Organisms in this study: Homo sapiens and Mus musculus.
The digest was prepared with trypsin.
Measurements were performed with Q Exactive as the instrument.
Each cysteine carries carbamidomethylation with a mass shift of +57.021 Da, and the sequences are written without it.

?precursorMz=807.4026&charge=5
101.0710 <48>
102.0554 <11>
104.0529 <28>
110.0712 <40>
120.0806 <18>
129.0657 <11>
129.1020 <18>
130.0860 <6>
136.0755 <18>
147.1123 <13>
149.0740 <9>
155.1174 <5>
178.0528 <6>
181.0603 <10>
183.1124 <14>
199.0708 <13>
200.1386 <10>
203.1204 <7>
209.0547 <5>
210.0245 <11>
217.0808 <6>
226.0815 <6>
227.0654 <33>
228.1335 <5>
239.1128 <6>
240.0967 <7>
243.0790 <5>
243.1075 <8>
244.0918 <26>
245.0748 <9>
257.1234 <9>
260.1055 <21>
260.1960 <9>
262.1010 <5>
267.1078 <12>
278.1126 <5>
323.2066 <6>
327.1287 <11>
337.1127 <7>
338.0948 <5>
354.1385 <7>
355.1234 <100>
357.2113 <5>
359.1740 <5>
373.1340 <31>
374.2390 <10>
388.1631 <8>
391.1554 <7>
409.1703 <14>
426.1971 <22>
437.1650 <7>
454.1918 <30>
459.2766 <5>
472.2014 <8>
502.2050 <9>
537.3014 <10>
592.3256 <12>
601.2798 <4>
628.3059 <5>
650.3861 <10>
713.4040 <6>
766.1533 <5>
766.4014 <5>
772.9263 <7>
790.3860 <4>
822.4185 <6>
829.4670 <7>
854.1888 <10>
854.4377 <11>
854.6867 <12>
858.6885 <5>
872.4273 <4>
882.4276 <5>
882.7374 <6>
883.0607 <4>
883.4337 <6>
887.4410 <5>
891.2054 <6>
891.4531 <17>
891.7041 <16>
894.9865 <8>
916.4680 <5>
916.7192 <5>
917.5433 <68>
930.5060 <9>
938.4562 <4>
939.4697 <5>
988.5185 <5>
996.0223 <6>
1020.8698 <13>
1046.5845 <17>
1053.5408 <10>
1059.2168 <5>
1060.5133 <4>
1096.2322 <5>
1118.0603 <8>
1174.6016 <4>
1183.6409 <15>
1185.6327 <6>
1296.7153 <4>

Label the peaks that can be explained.
147.1123 [y1 +K]; 260.1960 [y2 +L]; 374.2390 [y3 +N]; 537.3014 [y4 +Y]; 650.3861 [y5 +L]; 917.5433 [y8 +PAV]; 459.2766 [y8²⁺]; 1046.5845 [y9 +E]; 1183.6409 [y10 +H]; 592.3256 [y10²⁺]; 772.9263 [y13²⁺ +TFL]; 829.4670 [y14²⁺ +L]; 894.9865 [y15²⁺ +M]; 930.5060 [y16²⁺ +A]; 996.0223 [y17²⁺ +M]; 1053.5408 [y18²⁺ +D]; 1118.0603 [y19²⁺ +E]; 1174.6016 [y20²⁺ +I]; 988.5185 [y25³⁺]; 1020.8698 [y26³⁺ +P]; 245.0748 [b2 +ED]; 373.1340 [b3 +Q]; 472.2014 [b4 +V]; 129.1020 [y1-H2O]; 130.0860 [y1-NH3]; 357.2113 [y3-NH3]; 227.0654 [b2-H2O]; 355.1234 [b3-H2O]; 454.1918 [b4-H2O]; 102.0554 [a1]; 217.0808 [a2]; 200.1386 [internal-QV-CO]; 228.1335 [internal-QV]; 239.1128 [internal-HE-CO]; 243.1075 [internal-QN]; 244.0918 [internal-DQ]; 257.1234 [internal-QQ]; 260.1055 [internal-MQ]; 267.1078 [internal-HE]; 278.1126 [internal-YN]; 323.2066 [internal-PPK]; 359.1740 [internal-QVM]; 388.1631 [internal-MQQ]; 502.2050 [internal-MQQN]; 101.0710 [imm Q]; 104.0529 [imm M]; 110.0712 [imm H]; 120.0806 [imm F]; 136.0755 [imm Y]

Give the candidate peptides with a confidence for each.
  EDQVMQQNPPKFDKIEDMAMLTFLHEPAVLYNLK, probability 99%

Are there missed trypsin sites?
The count is 2, after K11 and K14.